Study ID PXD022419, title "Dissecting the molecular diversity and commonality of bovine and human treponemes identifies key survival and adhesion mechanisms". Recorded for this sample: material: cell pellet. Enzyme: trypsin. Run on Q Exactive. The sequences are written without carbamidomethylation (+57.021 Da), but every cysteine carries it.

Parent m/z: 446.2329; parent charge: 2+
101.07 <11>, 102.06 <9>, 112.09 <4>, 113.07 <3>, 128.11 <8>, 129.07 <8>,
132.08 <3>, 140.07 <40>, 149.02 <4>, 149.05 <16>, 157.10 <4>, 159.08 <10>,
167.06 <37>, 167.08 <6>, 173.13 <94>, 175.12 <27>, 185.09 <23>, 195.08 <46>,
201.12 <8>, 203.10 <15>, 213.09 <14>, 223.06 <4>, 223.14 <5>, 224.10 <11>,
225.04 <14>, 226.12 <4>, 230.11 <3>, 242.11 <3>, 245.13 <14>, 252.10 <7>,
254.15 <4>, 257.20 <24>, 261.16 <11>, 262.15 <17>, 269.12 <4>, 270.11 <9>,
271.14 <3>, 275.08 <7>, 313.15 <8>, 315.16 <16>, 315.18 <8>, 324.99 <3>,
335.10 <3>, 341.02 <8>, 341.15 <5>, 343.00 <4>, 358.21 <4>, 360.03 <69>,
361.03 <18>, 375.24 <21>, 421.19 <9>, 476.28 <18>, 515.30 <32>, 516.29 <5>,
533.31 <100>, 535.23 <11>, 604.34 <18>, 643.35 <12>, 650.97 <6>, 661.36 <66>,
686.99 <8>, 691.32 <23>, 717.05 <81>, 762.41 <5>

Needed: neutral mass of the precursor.
With 1.00728 as the proton mass, (m/z − 1.00728) × 2 = 890.451 Da.

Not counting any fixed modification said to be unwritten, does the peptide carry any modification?
No, none.

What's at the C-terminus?
The residue is arginine (R).

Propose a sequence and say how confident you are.
ETGAGTLSR
Confidence: very strong, 99%

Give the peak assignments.
102.06: a1, 112.09: immonium R-NH3, 175.12: y1, 203.10: a2, 213.09: b2-H2O, 230.11: int. TGA, 245.13: y2-NH3, 262.15: y2, 270.11: b3-H2O, 341.15: b4-H2O, 358.21: y3-NH3, 375.24: y3, 476.28: y4, 515.30: y5-H2O, 533.31: y5, 604.34: y6, 643.35: y7-H2O, 661.36: y7, 762.41: y8

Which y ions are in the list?
y1, y2, y3, y4, y5, y6, y7 and y8.

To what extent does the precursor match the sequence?
The theoretical m/z is 446.2302, which gives an error of +6.1 ppm.

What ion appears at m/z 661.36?
That's y7 at m/z 661.36, in other words the last 7 residues (GAGTLSR), charge 1+.

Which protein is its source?
thymidine phosphorylase (HMPREF9195_00542, A0AA87TFQ6, Treponema medium), residues 15 to 23.